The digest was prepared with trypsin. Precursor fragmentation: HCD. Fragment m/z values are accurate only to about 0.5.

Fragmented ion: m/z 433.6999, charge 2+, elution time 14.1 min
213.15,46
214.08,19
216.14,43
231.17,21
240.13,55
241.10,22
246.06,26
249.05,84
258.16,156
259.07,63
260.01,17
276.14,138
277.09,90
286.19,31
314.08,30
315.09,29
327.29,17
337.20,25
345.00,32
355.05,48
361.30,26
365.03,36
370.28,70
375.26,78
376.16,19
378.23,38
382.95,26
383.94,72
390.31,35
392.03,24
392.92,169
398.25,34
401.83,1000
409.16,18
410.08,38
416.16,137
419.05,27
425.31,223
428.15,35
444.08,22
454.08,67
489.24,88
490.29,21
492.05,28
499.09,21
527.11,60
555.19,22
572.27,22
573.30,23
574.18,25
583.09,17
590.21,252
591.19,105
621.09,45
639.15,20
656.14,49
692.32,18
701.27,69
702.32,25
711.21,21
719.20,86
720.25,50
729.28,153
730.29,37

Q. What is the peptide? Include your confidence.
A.
- M(ox)ETNVEK	confident

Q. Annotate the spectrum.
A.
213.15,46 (none)
214.08,19 (none)
216.14,43 (none)
231.17,21 (none)
240.13,55 (none)
241.10,22 (none)
246.06,26 (none)
249.05,84 (a2)
258.16,156 (y2-H2O)
259.07,63 (none)
260.01,17 (none)
276.14,138 (y2)
277.09,90 (b2)
286.19,31 (none)
314.08,30 (none)
315.09,29 (none)
327.29,17 (none)
337.20,25 (none)
345.00,32 (none)
355.05,48 (none)
361.30,26 (none)
365.03,36 (none)
370.28,70 (none)
375.26,78 (y3)
376.16,19 (y3 M+1)
378.23,38 (none)
382.95,26 (none)
383.94,72 (none)
390.31,35 (none)
392.03,24 (none)
392.92,169 (none)
398.25,34 (none)
401.83,1000 (none)
409.16,18 (none)
410.08,38 (none)
416.16,137 (none)
419.05,27 (none)
425.31,223 (none)
428.15,35 (none)
444.08,22 (none)
454.08,67 (none)
489.24,88 (y4)
490.29,21 (y4 M+1)
492.05,28 (b4)
499.09,21 (none)
527.11,60 (none)
555.19,22 (none)
572.27,22 (y5-H2O)
573.30,23 (none)
574.18,25 (b5-NH3)
583.09,17 (none)
590.21,252 (y5)
591.19,105 (none)
621.09,45 (none)
639.15,20 (none)
656.14,49 (none)
692.32,18 (none)
701.27,69 (none)
702.32,25 (none)
711.21,21 (none)
719.20,86 (y6)
720.25,50 (none)
729.28,153 (none)
730.29,37 (none)